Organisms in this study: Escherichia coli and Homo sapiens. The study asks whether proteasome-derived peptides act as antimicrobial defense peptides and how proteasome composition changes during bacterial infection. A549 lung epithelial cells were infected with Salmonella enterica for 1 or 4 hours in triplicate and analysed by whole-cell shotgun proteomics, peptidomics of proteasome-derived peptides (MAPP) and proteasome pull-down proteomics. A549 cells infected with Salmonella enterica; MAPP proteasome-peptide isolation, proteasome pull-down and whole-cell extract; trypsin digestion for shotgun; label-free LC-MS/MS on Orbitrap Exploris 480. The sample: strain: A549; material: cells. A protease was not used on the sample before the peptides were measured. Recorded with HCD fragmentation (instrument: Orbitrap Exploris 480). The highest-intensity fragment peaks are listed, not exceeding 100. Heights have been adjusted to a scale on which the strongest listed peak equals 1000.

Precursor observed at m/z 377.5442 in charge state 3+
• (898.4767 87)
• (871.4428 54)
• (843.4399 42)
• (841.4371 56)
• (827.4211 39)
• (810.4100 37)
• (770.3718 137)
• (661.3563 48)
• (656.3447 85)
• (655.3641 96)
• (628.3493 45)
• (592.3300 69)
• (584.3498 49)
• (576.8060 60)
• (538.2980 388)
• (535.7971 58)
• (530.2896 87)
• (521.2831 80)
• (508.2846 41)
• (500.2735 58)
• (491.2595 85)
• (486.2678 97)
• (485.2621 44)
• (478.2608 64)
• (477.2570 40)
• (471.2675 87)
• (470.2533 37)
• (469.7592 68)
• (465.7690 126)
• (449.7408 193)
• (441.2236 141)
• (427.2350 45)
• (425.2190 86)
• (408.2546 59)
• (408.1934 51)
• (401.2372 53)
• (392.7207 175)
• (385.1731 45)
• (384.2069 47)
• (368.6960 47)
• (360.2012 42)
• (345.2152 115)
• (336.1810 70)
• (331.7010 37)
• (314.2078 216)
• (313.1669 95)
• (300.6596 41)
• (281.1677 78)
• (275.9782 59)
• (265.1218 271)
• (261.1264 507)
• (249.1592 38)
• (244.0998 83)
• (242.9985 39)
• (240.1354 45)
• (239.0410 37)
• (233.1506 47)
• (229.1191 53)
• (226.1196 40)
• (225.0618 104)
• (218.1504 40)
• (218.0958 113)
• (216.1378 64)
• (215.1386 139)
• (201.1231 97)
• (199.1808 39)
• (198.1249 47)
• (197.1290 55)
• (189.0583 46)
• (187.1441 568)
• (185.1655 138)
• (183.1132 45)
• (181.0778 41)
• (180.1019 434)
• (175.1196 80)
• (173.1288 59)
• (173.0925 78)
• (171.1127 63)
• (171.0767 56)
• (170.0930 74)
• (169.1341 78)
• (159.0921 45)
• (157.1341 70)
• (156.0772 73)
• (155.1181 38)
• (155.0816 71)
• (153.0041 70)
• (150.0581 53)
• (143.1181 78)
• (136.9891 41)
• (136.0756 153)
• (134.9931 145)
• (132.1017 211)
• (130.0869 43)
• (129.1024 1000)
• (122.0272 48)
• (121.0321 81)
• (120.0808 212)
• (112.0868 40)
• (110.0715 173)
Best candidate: KDAERAINTL
Reliability: 90%
Modifications: none | Calculated mass: 1129.6091 Da | Mass error: +1.4 ppm | Bonds covered: 5 of 9 | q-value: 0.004 | Source protein: ELAV-like protein 1 (ELAVL1, Q15717) | Taxon: Homo sapiens
Fragment annotation: 112.0868 (Imm-R-NH3); 132.1017 (y(1)+); 215.1386 (y(2)-H2O+); 216.1378 (a(2)+); 226.1196 (b(2)-H2O+); 233.1506 (y(2)+); 300.6596 (b(5)++); 336.1810 (b(6)++); 384.2069 (b(7)-NH3++); 392.7207 (b(7)++); 441.2236 (b(8)-NH3++); 449.7408 (b(8)++); 491.2595 (b(9)-H2O++); 500.2735 (b(9)++); 898.4767 (b(8)+)